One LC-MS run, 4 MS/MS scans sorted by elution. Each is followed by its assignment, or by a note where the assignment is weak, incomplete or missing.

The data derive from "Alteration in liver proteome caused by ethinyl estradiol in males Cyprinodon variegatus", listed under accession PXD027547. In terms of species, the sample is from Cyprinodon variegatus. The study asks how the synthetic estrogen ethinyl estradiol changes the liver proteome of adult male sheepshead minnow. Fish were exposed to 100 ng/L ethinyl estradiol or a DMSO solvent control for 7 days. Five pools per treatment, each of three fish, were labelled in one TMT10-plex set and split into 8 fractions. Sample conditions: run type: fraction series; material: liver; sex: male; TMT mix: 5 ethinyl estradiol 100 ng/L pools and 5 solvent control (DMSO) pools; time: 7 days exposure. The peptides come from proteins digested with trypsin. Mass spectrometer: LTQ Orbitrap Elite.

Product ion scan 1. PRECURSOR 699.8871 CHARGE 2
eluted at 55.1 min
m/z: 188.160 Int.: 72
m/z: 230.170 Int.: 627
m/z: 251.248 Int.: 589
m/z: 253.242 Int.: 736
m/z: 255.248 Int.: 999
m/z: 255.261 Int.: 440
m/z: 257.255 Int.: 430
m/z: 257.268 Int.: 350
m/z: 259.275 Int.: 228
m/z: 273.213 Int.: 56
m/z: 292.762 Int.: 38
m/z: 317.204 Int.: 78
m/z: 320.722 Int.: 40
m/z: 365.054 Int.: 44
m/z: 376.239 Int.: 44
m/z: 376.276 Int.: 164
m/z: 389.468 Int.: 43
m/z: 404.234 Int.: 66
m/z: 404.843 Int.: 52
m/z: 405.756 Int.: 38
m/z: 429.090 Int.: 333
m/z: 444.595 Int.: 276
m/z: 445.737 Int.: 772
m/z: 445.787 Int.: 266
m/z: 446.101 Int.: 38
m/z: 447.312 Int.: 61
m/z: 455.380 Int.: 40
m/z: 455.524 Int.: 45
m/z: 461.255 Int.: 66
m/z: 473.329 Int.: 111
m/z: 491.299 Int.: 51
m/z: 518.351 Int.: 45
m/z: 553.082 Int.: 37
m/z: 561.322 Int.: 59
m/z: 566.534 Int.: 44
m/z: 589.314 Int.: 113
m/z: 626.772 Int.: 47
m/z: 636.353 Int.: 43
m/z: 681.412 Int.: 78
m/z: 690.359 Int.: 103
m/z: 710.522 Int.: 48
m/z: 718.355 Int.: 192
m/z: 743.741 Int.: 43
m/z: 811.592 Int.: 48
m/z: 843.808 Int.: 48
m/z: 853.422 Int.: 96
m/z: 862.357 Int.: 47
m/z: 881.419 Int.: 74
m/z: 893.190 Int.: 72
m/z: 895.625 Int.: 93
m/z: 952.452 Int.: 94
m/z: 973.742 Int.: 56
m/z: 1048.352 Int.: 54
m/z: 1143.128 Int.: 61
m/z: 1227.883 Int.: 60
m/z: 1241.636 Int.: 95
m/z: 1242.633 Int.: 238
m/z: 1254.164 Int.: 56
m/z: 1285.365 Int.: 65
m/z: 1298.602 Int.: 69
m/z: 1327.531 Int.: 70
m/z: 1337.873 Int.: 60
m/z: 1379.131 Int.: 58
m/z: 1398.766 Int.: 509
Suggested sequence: [TMT6plex]-SSGQEYAAK[TMT6plex]
Match confidence: 0.90
Also possible: n/a
Ions assigned:
m/z: 188.160 Int.: 72 ?
m/z: 230.170 Int.: 627 tag ion
m/z: 251.248 Int.: 589 ?
m/z: 253.242 Int.: 736 ?
m/z: 255.248 Int.: 999 ?
m/z: 255.261 Int.: 440 ?
m/z: 257.255 Int.: 430 ?
m/z: 257.268 Int.: 350 ?
m/z: 259.275 Int.: 228 ?
m/z: 273.213 Int.: 56 ?
m/z: 292.762 Int.: 38 ?
m/z: 317.204 Int.: 78 b(1)+
m/z: 320.722 Int.: 40 ?
m/z: 365.054 Int.: 44 ?
m/z: 376.239 Int.: 44 a(2)+
m/z: 376.276 Int.: 164 y(1)+
m/z: 389.468 Int.: 43 ?
m/z: 404.234 Int.: 66 b(2)+
m/z: 404.843 Int.: 52 ?
m/z: 405.756 Int.: 38 ?
m/z: 429.090 Int.: 333 ?
m/z: 444.595 Int.: 276 ?
m/z: 445.737 Int.: 772 ?
m/z: 445.787 Int.: 266 ?
m/z: 446.101 Int.: 38 ?
m/z: 447.312 Int.: 61 y(2)+
m/z: 455.380 Int.: 40 ?
m/z: 455.524 Int.: 45 ?
m/z: 461.255 Int.: 66 b(3)+
m/z: 473.329 Int.: 111 ?
m/z: 491.299 Int.: 51 ?
m/z: 518.351 Int.: 45 y(3)+
m/z: 553.082 Int.: 37 ?
m/z: 561.322 Int.: 59 a(4)+
m/z: 566.534 Int.: 44 ?
m/z: 589.314 Int.: 113 b(4)+
m/z: 626.772 Int.: 47 ?
m/z: 636.353 Int.: 43 ?
m/z: 681.412 Int.: 78 y(4)+
m/z: 690.359 Int.: 103 a(5)+
m/z: 710.522 Int.: 48 ?
m/z: 718.355 Int.: 192 b(5)+
m/z: 743.741 Int.: 43 ?
m/z: 811.592 Int.: 48 ?
m/z: 843.808 Int.: 48 ?
m/z: 853.422 Int.: 96 a(6)+
m/z: 862.357 Int.: 47 ?
m/z: 881.419 Int.: 74 b(6)+
m/z: 893.190 Int.: 72 ?
m/z: 895.625 Int.: 93 ?
m/z: 952.452 Int.: 94 b(7)+
m/z: 973.742 Int.: 56 ?
m/z: 1048.352 Int.: 54 ?
m/z: 1143.128 Int.: 61 ?
m/z: 1227.883 Int.: 60 ?
m/z: 1241.636 Int.: 95 ?
m/z: 1242.633 Int.: 238 ?
m/z: 1254.164 Int.: 56 ?
m/z: 1285.365 Int.: 65 ?
m/z: 1298.602 Int.: 69 ?
m/z: 1327.531 Int.: 70 ?
m/z: 1337.873 Int.: 60 ?
m/z: 1379.131 Int.: 58 ?
m/z: 1398.766 Int.: 509 precursor+

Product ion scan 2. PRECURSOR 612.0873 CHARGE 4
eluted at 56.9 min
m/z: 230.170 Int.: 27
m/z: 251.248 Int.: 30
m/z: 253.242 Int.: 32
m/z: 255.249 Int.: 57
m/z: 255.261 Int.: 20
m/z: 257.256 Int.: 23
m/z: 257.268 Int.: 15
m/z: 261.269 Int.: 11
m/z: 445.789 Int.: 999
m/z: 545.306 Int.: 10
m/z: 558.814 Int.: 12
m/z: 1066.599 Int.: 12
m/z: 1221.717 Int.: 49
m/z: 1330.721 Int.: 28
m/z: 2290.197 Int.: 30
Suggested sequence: [TMT6plex]-TGNVPDSEREEGDK[TMT6plex]PK[TMT6plex]
Match confidence: 0.60
Also possible: none of these (0.40)
Ions assigned:
m/z: 230.170 Int.: 27 tag ion
m/z: 251.248 Int.: 30 ?
m/z: 253.242 Int.: 32 ?
m/z: 255.249 Int.: 57 ?
m/z: 255.261 Int.: 20 ?
m/z: 257.256 Int.: 23 ?
m/z: 257.268 Int.: 15 ?
m/z: 261.269 Int.: 11 ?
m/z: 445.789 Int.: 999 ?
m/z: 545.306 Int.: 10 ?
m/z: 558.814 Int.: 12 ?
m/z: 1066.599 Int.: 12 ?
m/z: 1221.717 Int.: 49 ?
m/z: 1330.721 Int.: 28 ?
m/z: 2290.197 Int.: 30 ?

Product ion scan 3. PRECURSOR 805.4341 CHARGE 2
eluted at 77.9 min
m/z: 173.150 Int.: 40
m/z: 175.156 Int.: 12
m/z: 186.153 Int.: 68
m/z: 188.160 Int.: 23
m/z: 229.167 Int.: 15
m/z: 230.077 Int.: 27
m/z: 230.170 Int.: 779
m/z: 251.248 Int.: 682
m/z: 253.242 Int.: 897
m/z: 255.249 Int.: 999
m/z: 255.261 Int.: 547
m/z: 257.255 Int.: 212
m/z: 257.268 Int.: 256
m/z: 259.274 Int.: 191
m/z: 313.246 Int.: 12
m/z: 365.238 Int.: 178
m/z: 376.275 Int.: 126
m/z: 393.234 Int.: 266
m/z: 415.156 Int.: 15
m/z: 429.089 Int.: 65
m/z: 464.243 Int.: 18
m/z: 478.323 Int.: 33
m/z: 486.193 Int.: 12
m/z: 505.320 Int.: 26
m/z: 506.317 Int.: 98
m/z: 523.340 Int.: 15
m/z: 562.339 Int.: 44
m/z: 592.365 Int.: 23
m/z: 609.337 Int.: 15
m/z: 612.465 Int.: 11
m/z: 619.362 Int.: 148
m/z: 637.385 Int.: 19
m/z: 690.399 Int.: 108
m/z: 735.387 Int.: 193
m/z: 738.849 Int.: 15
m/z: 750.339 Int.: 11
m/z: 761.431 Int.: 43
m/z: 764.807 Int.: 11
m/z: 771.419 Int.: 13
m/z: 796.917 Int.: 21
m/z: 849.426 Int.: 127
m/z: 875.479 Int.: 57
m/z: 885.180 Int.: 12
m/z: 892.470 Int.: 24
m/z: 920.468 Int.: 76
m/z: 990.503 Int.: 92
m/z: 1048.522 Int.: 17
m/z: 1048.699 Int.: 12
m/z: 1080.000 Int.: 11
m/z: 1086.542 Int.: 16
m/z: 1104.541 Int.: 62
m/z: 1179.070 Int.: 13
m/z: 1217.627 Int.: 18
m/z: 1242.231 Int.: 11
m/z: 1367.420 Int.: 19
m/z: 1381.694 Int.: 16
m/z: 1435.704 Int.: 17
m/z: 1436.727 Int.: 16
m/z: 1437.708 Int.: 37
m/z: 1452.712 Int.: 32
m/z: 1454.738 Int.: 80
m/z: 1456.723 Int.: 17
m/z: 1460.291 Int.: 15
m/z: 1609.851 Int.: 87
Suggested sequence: [TMT6plex]-YLNDNAAGGEK[TMT6plex]
Match confidence: 0.99
Also possible: n/a
Ions assigned:
m/z: 173.150 Int.: 40 ?
m/z: 175.156 Int.: 12 ?
m/z: 186.153 Int.: 68 ?
m/z: 188.160 Int.: 23 ?
m/z: 229.167 Int.: 15 ?
m/z: 230.077 Int.: 27 ?
m/z: 230.170 Int.: 779 tag ion
m/z: 251.248 Int.: 682 ?
m/z: 253.242 Int.: 897 ?
m/z: 255.249 Int.: 999 ?
m/z: 255.261 Int.: 547 ?
m/z: 257.255 Int.: 212 ?
m/z: 257.268 Int.: 256 ?
m/z: 259.274 Int.: 191 ?
m/z: 313.246 Int.: 12 ?
m/z: 365.238 Int.: 178 a(1)+
m/z: 376.275 Int.: 126 y(1)+
m/z: 393.234 Int.: 266 b(1)+
m/z: 415.156 Int.: 15 int NDNA
m/z: 429.089 Int.: 65 ?
m/z: 464.243 Int.: 18 ?
m/z: 478.323 Int.: 33 a(2)+
m/z: 486.193 Int.: 12 ?
m/z: 505.320 Int.: 26 y(2)+
m/z: 506.317 Int.: 98 b(2)+
m/z: 523.340 Int.: 15 ?
m/z: 562.339 Int.: 44 y(3)+
m/z: 592.365 Int.: 23 a(3)+
m/z: 609.337 Int.: 15 ?
m/z: 612.465 Int.: 11 ?
m/z: 619.362 Int.: 148 y(4)+
m/z: 637.385 Int.: 19 ?
m/z: 690.399 Int.: 108 y(5)+
m/z: 735.387 Int.: 193 b(4)+
m/z: 738.849 Int.: 15 ?
m/z: 750.339 Int.: 11 ?
m/z: 761.431 Int.: 43 y(6)+
m/z: 764.807 Int.: 11 ?
m/z: 771.419 Int.: 13 ?
m/z: 796.917 Int.: 21 precursor-NH3++
m/z: 849.426 Int.: 127 b(5)+
m/z: 875.479 Int.: 57 y(7)+
m/z: 885.180 Int.: 12 ?
m/z: 892.470 Int.: 24 a(6)+
m/z: 920.468 Int.: 76 b(6)+
m/z: 990.503 Int.: 92 y(8)+
m/z: 1048.522 Int.: 17 b(8)+
m/z: 1048.699 Int.: 12 ?
m/z: 1080.000 Int.: 11 ?
m/z: 1086.542 Int.: 16 y(9)-H2O+
m/z: 1104.541 Int.: 62 y(9)+
m/z: 1179.070 Int.: 13 ?
m/z: 1217.627 Int.: 18 y(10)+
m/z: 1242.231 Int.: 11 ?
m/z: 1367.420 Int.: 19 ?
m/z: 1381.694 Int.: 16 ?
m/z: 1435.704 Int.: 17 ?
m/z: 1436.727 Int.: 16 ?
m/z: 1437.708 Int.: 37 ?
m/z: 1452.712 Int.: 32 ?
m/z: 1454.738 Int.: 80 ?
m/z: 1456.723 Int.: 17 ?
m/z: 1460.291 Int.: 15 ?
m/z: 1609.851 Int.: 87 precursor+

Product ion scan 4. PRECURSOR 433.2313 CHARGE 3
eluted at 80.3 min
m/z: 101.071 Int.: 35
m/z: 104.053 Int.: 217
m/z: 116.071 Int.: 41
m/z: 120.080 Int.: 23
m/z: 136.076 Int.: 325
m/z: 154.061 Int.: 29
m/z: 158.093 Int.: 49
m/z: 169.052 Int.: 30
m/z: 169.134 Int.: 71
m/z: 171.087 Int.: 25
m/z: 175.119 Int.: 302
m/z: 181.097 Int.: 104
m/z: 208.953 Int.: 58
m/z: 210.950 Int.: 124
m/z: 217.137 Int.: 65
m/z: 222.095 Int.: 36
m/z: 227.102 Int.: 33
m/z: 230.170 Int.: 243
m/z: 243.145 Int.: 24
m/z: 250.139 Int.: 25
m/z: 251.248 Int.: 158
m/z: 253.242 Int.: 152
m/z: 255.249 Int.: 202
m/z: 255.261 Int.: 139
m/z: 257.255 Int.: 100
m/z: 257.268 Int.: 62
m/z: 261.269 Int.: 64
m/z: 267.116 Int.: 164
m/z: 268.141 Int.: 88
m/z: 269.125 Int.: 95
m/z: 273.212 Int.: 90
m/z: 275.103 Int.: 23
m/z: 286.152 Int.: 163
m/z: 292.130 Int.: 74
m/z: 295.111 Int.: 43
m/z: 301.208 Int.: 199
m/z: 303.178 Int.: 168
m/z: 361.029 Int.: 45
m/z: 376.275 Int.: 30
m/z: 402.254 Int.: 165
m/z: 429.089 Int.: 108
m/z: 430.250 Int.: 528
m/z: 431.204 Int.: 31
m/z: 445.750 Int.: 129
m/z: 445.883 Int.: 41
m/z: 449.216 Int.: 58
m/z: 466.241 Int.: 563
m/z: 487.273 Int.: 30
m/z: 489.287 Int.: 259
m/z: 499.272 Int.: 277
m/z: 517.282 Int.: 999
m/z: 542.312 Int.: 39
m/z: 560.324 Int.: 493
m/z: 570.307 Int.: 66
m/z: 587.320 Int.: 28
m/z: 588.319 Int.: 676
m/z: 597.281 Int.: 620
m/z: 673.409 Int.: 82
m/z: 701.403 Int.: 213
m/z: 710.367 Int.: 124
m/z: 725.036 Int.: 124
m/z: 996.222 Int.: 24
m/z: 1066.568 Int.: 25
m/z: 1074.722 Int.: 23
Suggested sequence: [TMT6plex]-AESALMYQR
Match confidence: 0.99
Also possible: n/a
Ions assigned:
m/z: 101.071 Int.: 35 imm. Q
m/z: 104.053 Int.: 217 imm. M
m/z: 116.071 Int.: 41 ?
m/z: 120.080 Int.: 23 ?
m/z: 136.076 Int.: 325 imm. Y
m/z: 154.061 Int.: 29 ?
m/z: 158.093 Int.: 49 y(1)-NH3+
m/z: 169.052 Int.: 30 ?
m/z: 169.134 Int.: 71 ?
m/z: 171.087 Int.: 25 ?
m/z: 175.119 Int.: 302 y(1)+
m/z: 181.097 Int.: 104 ?
m/z: 208.953 Int.: 58 ?
m/z: 210.950 Int.: 124 ?
m/z: 217.137 Int.: 65 ?
m/z: 222.095 Int.: 36 ?
m/z: 227.102 Int.: 33 ?
m/z: 230.170 Int.: 243 tag ion
m/z: 243.145 Int.: 24 ?
m/z: 250.139 Int.: 25 ?
m/z: 251.248 Int.: 158 ?
m/z: 253.242 Int.: 152 ?
m/z: 255.249 Int.: 202 ?
m/z: 255.261 Int.: 139 ?
m/z: 257.255 Int.: 100 ?
m/z: 257.268 Int.: 62 ?
m/z: 261.269 Int.: 64 ?
m/z: 267.116 Int.: 164 int MY-CO
m/z: 268.141 Int.: 88 ?
m/z: 269.125 Int.: 95 ?
m/z: 273.212 Int.: 90 a(1)+
m/z: 275.103 Int.: 23 ?
m/z: 286.152 Int.: 163 y(2)-NH3+
m/z: 292.130 Int.: 74 int YQ
m/z: 295.111 Int.: 43 int MY
m/z: 301.208 Int.: 199 b(1)+
m/z: 303.178 Int.: 168 y(2)+
m/z: 361.029 Int.: 45 ?
m/z: 376.275 Int.: 30 ?
m/z: 402.254 Int.: 165 a(2)+
m/z: 429.089 Int.: 108 ?
m/z: 430.250 Int.: 528 b(2)+
m/z: 431.204 Int.: 31 ?
m/z: 445.750 Int.: 129 ?
m/z: 445.883 Int.: 41 ?
m/z: 449.216 Int.: 58 y(3)-NH3+
m/z: 466.241 Int.: 563 y(3)+
m/z: 487.273 Int.: 30 ?
m/z: 489.287 Int.: 259 a(3)+
m/z: 499.272 Int.: 277 b(3)-H2O+
m/z: 517.282 Int.: 999 b(3)+
m/z: 542.312 Int.: 39 ?
m/z: 560.324 Int.: 493 a(4)+
m/z: 570.307 Int.: 66 b(4)-H2O+
m/z: 587.320 Int.: 28 ?
m/z: 588.319 Int.: 676 b(4)+
m/z: 597.281 Int.: 620 y(4)+
m/z: 673.409 Int.: 82 a(5)+
m/z: 701.403 Int.: 213 b(5)+
m/z: 710.367 Int.: 124 y(5)+
m/z: 725.036 Int.: 124 ?
m/z: 996.222 Int.: 24 ?
m/z: 1066.568 Int.: 25 ?
m/z: 1074.722 Int.: 23 ?